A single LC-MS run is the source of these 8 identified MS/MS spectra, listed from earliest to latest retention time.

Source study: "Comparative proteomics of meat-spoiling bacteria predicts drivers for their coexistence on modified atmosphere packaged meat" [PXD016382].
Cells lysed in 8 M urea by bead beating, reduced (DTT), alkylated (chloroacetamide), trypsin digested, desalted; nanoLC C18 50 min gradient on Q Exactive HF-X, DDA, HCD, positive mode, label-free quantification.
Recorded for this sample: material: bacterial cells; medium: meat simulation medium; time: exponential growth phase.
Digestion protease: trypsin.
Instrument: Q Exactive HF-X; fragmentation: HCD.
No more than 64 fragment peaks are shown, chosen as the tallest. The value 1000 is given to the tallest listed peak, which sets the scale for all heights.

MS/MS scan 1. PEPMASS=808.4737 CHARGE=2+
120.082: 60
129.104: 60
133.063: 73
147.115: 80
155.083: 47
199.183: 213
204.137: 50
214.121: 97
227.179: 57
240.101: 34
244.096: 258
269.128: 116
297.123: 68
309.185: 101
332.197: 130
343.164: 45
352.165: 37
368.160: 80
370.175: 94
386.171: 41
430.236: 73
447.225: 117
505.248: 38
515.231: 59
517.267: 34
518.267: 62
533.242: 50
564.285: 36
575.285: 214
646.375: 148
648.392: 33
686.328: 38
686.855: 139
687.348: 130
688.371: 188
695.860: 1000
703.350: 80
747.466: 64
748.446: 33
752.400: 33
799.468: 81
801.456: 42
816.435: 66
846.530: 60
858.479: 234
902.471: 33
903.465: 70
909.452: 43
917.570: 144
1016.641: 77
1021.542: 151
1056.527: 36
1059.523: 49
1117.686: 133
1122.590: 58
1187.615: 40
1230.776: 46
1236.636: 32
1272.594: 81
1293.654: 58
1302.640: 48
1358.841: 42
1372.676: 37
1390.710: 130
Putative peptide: EQGALTVAVVTRPFK
Confidence in the match: firm
Competing matches: none found
Bond coverage: 9 of 14; Order taken from the database: E1-Q2, G3-A4, T11-F14
Peak assignments:
120.082: 60 = immonium F
129.104: 60 = y1-H2O
133.063: 73 = unknown
147.115: 80 = y1
155.083: 47 = unknown
199.183: 213 = unknown
204.137: 50 = unknown
214.121: 97 = unknown
227.179: 57 = unknown
240.101: 34 = b2-H2O
244.096: 258 = unknown
269.128: 116 = unknown
297.123: 68 = b3-H2O
309.185: 101 = unknown
332.197: 130 = unknown
343.164: 45 = unknown
352.165: 37 = unknown
368.160: 80 = b4-H2O
370.175: 94 = unknown
386.171: 41 = b4
430.236: 73 = unknown
447.225: 117 = unknown
505.248: 38 = unknown
515.231: 59 = unknown
517.267: 34 = unknown
518.267: 62 = unknown
533.242: 50 = unknown
564.285: 36 = unknown
575.285: 214 = unknown
646.375: 148 = unknown
648.392: 33 = y5
686.328: 38 = unknown
686.855: 139 = unknown
687.348: 130 = unknown
688.371: 188 = unknown
695.860: 1000 = unknown
703.350: 80 = unknown
747.466: 64 = y6
748.446: 33 = unknown
752.400: 33 = b8-H2O
799.468: 81 = p-H2O++
801.456: 42 = unknown
816.435: 66 = unknown
846.530: 60 = y7
858.479: 234 = unknown
902.471: 33 = unknown
903.465: 70 = unknown
909.452: 43 = unknown
917.570: 144 = y8
1016.641: 77 = y9
1021.542: 151 = unknown
1056.527: 36 = unknown
1059.523: 49 = unknown
1117.686: 133 = y10
1122.590: 58 = unknown
1187.615: 40 = unknown
1230.776: 46 = y11
1236.636: 32 = unknown
1272.594: 81 = unknown
1293.654: 58 = unknown
1302.640: 48 = unknown
1358.841: 42 = y13
1372.676: 37 = unknown
1390.710: 130 = unknown

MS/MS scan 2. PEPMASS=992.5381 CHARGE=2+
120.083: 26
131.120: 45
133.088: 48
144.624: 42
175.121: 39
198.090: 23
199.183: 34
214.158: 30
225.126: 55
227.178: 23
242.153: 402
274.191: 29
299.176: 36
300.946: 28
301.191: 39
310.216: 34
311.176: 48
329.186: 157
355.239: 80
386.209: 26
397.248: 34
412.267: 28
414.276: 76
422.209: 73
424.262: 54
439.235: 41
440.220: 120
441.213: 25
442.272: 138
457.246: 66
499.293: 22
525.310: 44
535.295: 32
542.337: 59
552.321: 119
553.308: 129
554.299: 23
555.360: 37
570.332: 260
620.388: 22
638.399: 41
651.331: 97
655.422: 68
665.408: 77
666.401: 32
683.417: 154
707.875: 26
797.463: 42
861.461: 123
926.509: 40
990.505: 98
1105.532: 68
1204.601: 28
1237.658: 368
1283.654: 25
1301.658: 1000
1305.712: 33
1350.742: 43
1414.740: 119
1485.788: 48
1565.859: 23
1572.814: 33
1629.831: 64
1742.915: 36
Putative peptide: IQIGSALPVDEPLTM[Oxidation]EVR
Confidence in the match: firm
Competing matches: none found
Bond coverage: 12 of 17; Organism: Leuconostoc gelidum; Order taken from the database: I1-Q2, P12-E16
Peak assignments:
120.083: 26 = unknown
131.120: 45 = unknown
133.088: 48 = unknown
144.624: 42 = unknown
175.121: 39 = y1
198.090: 23 = unknown
199.183: 34 = unknown
214.158: 30 = a2
225.126: 55 = b2-NH3
227.178: 23 = unknown
242.153: 402 = b2
274.191: 29 = y2
299.176: 36 = internal QIG
300.946: 28 = unknown
301.191: 39 = unknown
310.216: 34 = internal LPV
311.176: 48 = unknown
329.186: 157 = internal IGSA
355.239: 80 = b3
386.209: 26 = y3-NH3
397.248: 34 = unknown
412.267: 28 = unknown
414.276: 76 = unknown
422.209: 73 = unknown
424.262: 54 = unknown
439.235: 41 = unknown
440.220: 120 = unknown
441.213: 25 = unknown
442.272: 138 = unknown
457.246: 66 = unknown
499.293: 22 = b5
525.310: 44 = unknown
535.295: 32 = unknown
542.337: 59 = a6
552.321: 119 = b6-H2O
553.308: 129 = b6-NH3
554.299: 23 = unknown
555.360: 37 = unknown
570.332: 260 = b6
620.388: 22 = unknown
638.399: 41 = unknown
651.331: 97 = y11++
655.422: 68 = a7
665.408: 77 = b7-H2O
666.401: 32 = unknown
683.417: 154 = b7
707.875: 26 = y12++
797.463: 42 = y7-CH4SO
861.461: 123 = y7
926.509: 40 = y8-CH4SO
990.505: 98 = y8
1105.532: 68 = y9
1204.601: 28 = y10
1237.658: 368 = y11-CH4SO
1283.654: 25 = y11-H2O
1301.658: 1000 = y11
1305.712: 33 = unknown
1350.742: 43 = y12-CH4SO
1414.740: 119 = y12
1485.788: 48 = y13
1565.859: 23 = unknown
1572.814: 33 = y14
1629.831: 64 = y15
1742.915: 36 = y16

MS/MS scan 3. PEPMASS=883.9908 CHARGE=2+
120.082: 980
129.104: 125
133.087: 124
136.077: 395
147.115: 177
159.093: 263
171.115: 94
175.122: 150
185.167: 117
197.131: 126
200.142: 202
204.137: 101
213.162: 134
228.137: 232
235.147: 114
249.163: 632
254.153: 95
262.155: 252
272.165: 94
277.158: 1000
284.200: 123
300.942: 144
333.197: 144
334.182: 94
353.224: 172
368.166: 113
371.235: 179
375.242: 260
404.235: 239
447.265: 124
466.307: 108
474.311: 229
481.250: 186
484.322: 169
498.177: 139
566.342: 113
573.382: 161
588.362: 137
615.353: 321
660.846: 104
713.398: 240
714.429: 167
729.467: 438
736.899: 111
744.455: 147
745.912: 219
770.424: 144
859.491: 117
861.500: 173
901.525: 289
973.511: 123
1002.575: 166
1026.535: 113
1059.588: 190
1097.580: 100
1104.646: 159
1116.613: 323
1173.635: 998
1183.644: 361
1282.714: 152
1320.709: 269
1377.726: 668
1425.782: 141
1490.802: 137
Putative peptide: YLIGFGGGTGDGVVVISR
Confidence in the match: firm
Competing matches: none found
Bond coverage: 14 of 17; Order taken from the database: Y1-L2, G10-D11, G12-V13
Peak assignments:
120.082: 980 = immonium F
129.104: 125 = unknown
133.087: 124 = unknown
136.077: 395 = immonium Y
147.115: 177 = unknown
159.093: 263 = unknown
171.115: 94 = internal IG
175.122: 150 = y1
185.167: 117 = internal VI-CO
197.131: 126 = unknown
200.142: 202 = unknown
204.137: 101 = unknown
213.162: 134 = internal VI
228.137: 232 = unknown
235.147: 114 = unknown
249.163: 632 = a2
254.153: 95 = unknown
262.155: 252 = y2
272.165: 94 = unknown
277.158: 1000 = b2
284.200: 123 = internal LIG
300.942: 144 = unknown
333.197: 144 = unknown
334.182: 94 = unknown
353.224: 172 = unknown
368.166: 113 = unknown
371.235: 179 = unknown
375.242: 260 = y3
404.235: 239 = unknown
447.265: 124 = b4
466.307: 108 = unknown
474.311: 229 = y4
481.250: 186 = unknown
484.322: 169 = unknown
498.177: 139 = unknown
566.342: 113 = unknown
573.382: 161 = y5
588.362: 137 = unknown
615.353: 321 = unknown
660.846: 104 = y14++
713.398: 240 = unknown
714.429: 167 = unknown
729.467: 438 = y7
736.899: 111 = y16-H2O++
744.455: 147 = unknown
745.912: 219 = y16++
770.424: 144 = unknown
859.491: 117 = unknown
861.500: 173 = unknown
901.525: 289 = y9
973.511: 123 = unknown
1002.575: 166 = y10
1026.535: 113 = unknown
1059.588: 190 = y11
1097.580: 100 = unknown
1104.646: 159 = unknown
1116.613: 323 = y12
1173.635: 998 = y13
1183.644: 361 = unknown
1282.714: 152 = unknown
1320.709: 269 = y14
1377.726: 668 = y15
1425.782: 141 = unknown
1490.802: 137 = y16

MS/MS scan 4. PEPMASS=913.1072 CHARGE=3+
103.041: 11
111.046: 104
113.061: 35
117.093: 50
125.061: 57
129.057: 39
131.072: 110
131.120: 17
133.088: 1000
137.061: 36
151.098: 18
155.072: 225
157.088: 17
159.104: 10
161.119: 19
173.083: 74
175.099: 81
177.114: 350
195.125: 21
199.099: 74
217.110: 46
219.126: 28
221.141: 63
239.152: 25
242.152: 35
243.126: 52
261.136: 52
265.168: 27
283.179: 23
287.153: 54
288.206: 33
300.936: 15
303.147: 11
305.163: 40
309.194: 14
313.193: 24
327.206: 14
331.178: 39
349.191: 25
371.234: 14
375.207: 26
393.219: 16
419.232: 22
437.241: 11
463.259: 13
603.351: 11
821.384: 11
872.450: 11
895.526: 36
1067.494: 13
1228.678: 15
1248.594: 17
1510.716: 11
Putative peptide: LQAYQTYLDMPMHSWGPDLSDIR
Confidence in the match: good
Competing matches: none found
Bond coverage: 8 of 22; Order taken from the database: L1-Q2, Y4-Q5, T6-D9, P11-W15, G16-D18, L19-D21, I22-R23
Peak assignments:
103.041: 11 = unknown
111.046: 104 = unknown
113.061: 35 = unknown
117.093: 50 = unknown
125.061: 57 = unknown
129.057: 39 = unknown
131.072: 110 = unknown
131.120: 17 = unknown
133.088: 1000 = unknown
137.061: 36 = unknown
151.098: 18 = unknown
155.072: 225 = unknown
157.088: 17 = unknown
159.104: 10 = unknown
161.119: 19 = unknown
173.083: 74 = unknown
175.099: 81 = unknown
177.114: 350 = unknown
195.125: 21 = unknown
199.099: 74 = unknown
217.110: 46 = unknown
219.126: 28 = unknown
221.141: 63 = unknown
239.152: 25 = unknown
242.152: 35 = b2
243.126: 52 = unknown
261.136: 52 = unknown
265.168: 27 = unknown
283.179: 23 = unknown
287.153: 54 = unknown
288.206: 33 = y2
300.936: 15 = unknown
303.147: 11 = unknown
305.163: 40 = unknown
309.194: 14 = unknown
313.193: 24 = b3
327.206: 14 = unknown
331.178: 39 = unknown
349.191: 25 = unknown
371.234: 14 = unknown
375.207: 26 = unknown
393.219: 16 = unknown
419.232: 22 = unknown
437.241: 11 = unknown
463.259: 13 = unknown
603.351: 11 = y5
821.384: 11 = y14++
872.450: 11 = y8
895.526: 36 = unknown
1067.494: 13 = y18++
1228.678: 15 = unknown
1248.594: 17 = y21++
1510.716: 11 = y13

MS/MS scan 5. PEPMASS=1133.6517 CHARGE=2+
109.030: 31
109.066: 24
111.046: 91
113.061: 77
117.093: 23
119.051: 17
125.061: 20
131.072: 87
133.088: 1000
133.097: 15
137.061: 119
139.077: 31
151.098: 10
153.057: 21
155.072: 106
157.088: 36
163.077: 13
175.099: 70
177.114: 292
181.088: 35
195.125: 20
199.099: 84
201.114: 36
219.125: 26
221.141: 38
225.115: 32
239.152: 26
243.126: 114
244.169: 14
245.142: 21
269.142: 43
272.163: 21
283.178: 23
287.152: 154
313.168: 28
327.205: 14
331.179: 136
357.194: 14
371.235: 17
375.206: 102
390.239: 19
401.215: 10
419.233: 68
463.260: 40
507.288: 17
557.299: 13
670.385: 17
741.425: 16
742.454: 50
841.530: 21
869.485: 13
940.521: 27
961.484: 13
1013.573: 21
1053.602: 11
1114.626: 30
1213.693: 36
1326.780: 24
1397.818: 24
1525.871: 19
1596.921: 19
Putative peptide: TAVVEGLAQAIVTGDVPAAIKDK
Confidence in the match: good
Competing matches: none found
Bond coverage: 13 of 22; Order taken from the database: T1-V3, E5-G6, G14-D15, P17-I20, K21-K23
Peak assignments:
109.030: 31 = unknown
109.066: 24 = unknown
111.046: 91 = unknown
113.061: 77 = unknown
117.093: 23 = unknown
119.051: 17 = unknown
125.061: 20 = unknown
131.072: 87 = unknown
133.088: 1000 = unknown
133.097: 15 = unknown
137.061: 119 = unknown
139.077: 31 = unknown
151.098: 10 = unknown
153.057: 21 = unknown
155.072: 106 = unknown
157.088: 36 = unknown
163.077: 13 = unknown
175.099: 70 = unknown
177.114: 292 = unknown
181.088: 35 = unknown
195.125: 20 = unknown
199.099: 84 = unknown
201.114: 36 = unknown
219.125: 26 = unknown
221.141: 38 = unknown
225.115: 32 = unknown
239.152: 26 = unknown
243.126: 114 = unknown
244.169: 14 = a3
245.142: 21 = unknown
269.142: 43 = unknown
272.163: 21 = b3
283.178: 23 = unknown
287.152: 154 = unknown
313.168: 28 = unknown
327.205: 14 = unknown
331.179: 136 = unknown
357.194: 14 = unknown
371.235: 17 = b4
375.206: 102 = unknown
390.239: 19 = y3
401.215: 10 = unknown
419.233: 68 = unknown
463.260: 40 = unknown
507.288: 17 = unknown
557.299: 13 = b6
670.385: 17 = b7
741.425: 16 = b8
742.454: 50 = y7
841.530: 21 = y8
869.485: 13 = b9
940.521: 27 = b10
961.484: 13 = unknown
1013.573: 21 = y10
1053.602: 11 = b11
1114.626: 30 = y11
1213.693: 36 = y12
1326.780: 24 = y13
1397.818: 24 = y14
1525.871: 19 = y15
1596.921: 19 = y16

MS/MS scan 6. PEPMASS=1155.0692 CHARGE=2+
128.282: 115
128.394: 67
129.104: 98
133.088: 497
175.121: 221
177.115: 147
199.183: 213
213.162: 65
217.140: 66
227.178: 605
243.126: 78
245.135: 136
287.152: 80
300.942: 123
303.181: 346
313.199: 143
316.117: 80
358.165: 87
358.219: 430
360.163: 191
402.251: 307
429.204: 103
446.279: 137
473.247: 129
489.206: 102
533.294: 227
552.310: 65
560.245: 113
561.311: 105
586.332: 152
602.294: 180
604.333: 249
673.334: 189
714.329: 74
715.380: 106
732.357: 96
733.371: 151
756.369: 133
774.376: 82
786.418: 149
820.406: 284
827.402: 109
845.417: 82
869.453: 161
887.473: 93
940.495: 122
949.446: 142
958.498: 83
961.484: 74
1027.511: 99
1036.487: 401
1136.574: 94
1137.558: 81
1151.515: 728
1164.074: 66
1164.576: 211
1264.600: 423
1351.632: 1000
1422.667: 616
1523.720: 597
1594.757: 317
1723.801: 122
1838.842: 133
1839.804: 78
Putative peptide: ILMLDEATASLDSESEAMVQR
Confidence in the match: firm
Competing matches: none found
Bond coverage: 19 of 20; Order taken from the database: none
Peak assignments:
128.282: 115 = unknown
128.394: 67 = unknown
129.104: 98 = unknown
133.088: 497 = unknown
175.121: 221 = y1
177.115: 147 = unknown
199.183: 213 = a2
213.162: 65 = unknown
217.140: 66 = internal LM-CO
227.178: 605 = b2
243.126: 78 = unknown
245.135: 136 = internal LM
287.152: 80 = unknown
300.942: 123 = unknown
303.181: 346 = y2
313.199: 143 = unknown
316.117: 80 = internal DEA
358.165: 87 = internal LDE
358.219: 430 = b3
360.163: 191 = internal MLD
402.251: 307 = y3
429.204: 103 = internal LDEA
446.279: 137 = unknown
473.247: 129 = internal LMLD
489.206: 102 = internal MLDE
533.294: 227 = y4
552.310: 65 = unknown
560.245: 113 = unknown
561.311: 105 = unknown
586.332: 152 = b5
602.294: 180 = unknown
604.333: 249 = y5
673.334: 189 = unknown
714.329: 74 = unknown
715.380: 106 = b6
732.357: 96 = unknown
733.371: 151 = y6
756.369: 133 = unknown
774.376: 82 = unknown
786.418: 149 = b7
820.406: 284 = y7
827.402: 109 = unknown
845.417: 82 = unknown
869.453: 161 = b8-H2O
887.473: 93 = b8
940.495: 122 = b9-H2O
949.446: 142 = y8
958.498: 83 = b9
961.484: 74 = unknown
1027.511: 99 = unknown
1036.487: 401 = y9
1136.574: 94 = unknown
1137.558: 81 = unknown
1151.515: 728 = y10
1164.074: 66 = unknown
1164.576: 211 = unknown
1264.600: 423 = y11
1351.632: 1000 = y12
1422.667: 616 = y13
1523.720: 597 = y14
1594.757: 317 = y15
1723.801: 122 = y16
1838.842: 133 = y17
1839.804: 78 = unknown

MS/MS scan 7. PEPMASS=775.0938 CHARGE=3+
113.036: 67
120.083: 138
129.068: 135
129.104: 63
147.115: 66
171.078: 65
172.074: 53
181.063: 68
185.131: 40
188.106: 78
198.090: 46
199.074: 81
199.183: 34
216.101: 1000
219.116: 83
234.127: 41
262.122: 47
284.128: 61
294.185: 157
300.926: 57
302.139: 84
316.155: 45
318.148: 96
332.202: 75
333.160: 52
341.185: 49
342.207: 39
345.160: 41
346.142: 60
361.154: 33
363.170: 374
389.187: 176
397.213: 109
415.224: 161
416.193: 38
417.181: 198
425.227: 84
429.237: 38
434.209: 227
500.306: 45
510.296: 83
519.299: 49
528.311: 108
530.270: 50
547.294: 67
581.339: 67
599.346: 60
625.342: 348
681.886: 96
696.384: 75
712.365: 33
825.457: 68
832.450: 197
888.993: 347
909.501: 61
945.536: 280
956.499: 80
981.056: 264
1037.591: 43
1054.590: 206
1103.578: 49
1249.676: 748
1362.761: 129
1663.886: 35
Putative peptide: TNFAIIDSVIPDKNVASLMFK
Confidence in the match: firm
Competing matches: none found
Bond coverage: 14 of 20; Order taken from the database: T1-N2, D7-V9, P11-D12, N14-V15, S17-L18
Peak assignments:
113.036: 67 = unknown
120.083: 138 = immonium F
129.068: 135 = unknown
129.104: 63 = y1-H2O
147.115: 66 = y1
171.078: 65 = unknown
172.074: 53 = unknown
181.063: 68 = unknown
185.131: 40 = internal AI
188.106: 78 = a2
198.090: 46 = b2-H2O
199.074: 81 = b2-NH3
199.183: 34 = unknown
216.101: 1000 = b2
219.116: 83 = internal FA
234.127: 41 = internal NF-CO
262.122: 47 = internal NF
284.128: 61 = internal DSV-H2O
294.185: 157 = y2
300.926: 57 = unknown
302.139: 84 = internal DSV
316.155: 45 = internal IDS
318.148: 96 = unknown
332.202: 75 = internal FAI
333.160: 52 = internal NFA
341.185: 49 = internal PDK
342.207: 39 = internal IID
345.160: 41 = b3-H2O
346.142: 60 = b3-NH3
361.154: 33 = unknown
363.170: 374 = b3
389.187: 176 = unknown
397.213: 109 = unknown
415.224: 161 = internal IDSV
416.193: 38 = unknown
417.181: 198 = b4-NH3
425.227: 84 = y3
429.237: 38 = internal IIDS
434.209: 227 = b4
500.306: 45 = unknown
510.296: 83 = y9-H2O++
519.299: 49 = y9++
528.311: 108 = unknown
530.270: 50 = b5-NH3
547.294: 67 = b5
581.339: 67 = unknown
599.346: 60 = unknown
625.342: 348 = y5
681.886: 96 = y12++
696.384: 75 = y6
712.365: 33 = unknown
825.457: 68 = unknown
832.450: 197 = y15++
888.993: 347 = y16++
909.501: 61 = y8
945.536: 280 = y17++
956.499: 80 = unknown
981.056: 264 = y18++
1037.591: 43 = y9
1054.590: 206 = y19++
1103.578: 49 = unknown
1249.676: 748 = y11
1362.761: 129 = y12
1663.886: 35 = y15

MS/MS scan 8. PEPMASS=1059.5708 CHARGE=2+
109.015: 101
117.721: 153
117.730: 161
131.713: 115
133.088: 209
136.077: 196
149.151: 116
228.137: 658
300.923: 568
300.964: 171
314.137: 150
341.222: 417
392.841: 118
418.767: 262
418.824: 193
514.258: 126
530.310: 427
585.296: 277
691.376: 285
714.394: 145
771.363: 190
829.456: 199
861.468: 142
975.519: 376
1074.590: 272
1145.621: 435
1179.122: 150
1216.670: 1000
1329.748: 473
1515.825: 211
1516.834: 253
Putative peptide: ETTVTAWIAAVNAVTSADVAK
Confidence in the match: good
Competing matches: none found
Bond coverage: 8 of 20; Organism: Leuconostoc gelidum; Order taken from the database: E1-A6, A13-V14, T15-K21
Peak assignments:
109.015: 101 = unknown
117.721: 153 = unknown
117.730: 161 = unknown
131.713: 115 = unknown
133.088: 209 = unknown
136.077: 196 = unknown
149.151: 116 = unknown
228.137: 658 = unknown
300.923: 568 = unknown
300.964: 171 = unknown
314.137: 150 = b3-H2O
341.222: 417 = unknown
392.841: 118 = unknown
418.767: 262 = unknown
418.824: 193 = unknown
514.258: 126 = b5-H2O
530.310: 427 = unknown
585.296: 277 = b6-H2O
691.376: 285 = y7
714.394: 145 = unknown
771.363: 190 = b7-H2O
829.456: 199 = unknown
861.468: 142 = y9
975.519: 376 = y10
1074.590: 272 = y11
1145.621: 435 = y12
1179.122: 150 = unknown
1216.670: 1000 = y13
1329.748: 473 = y14
1515.825: 211 = y15
1516.834: 253 = y15 iso1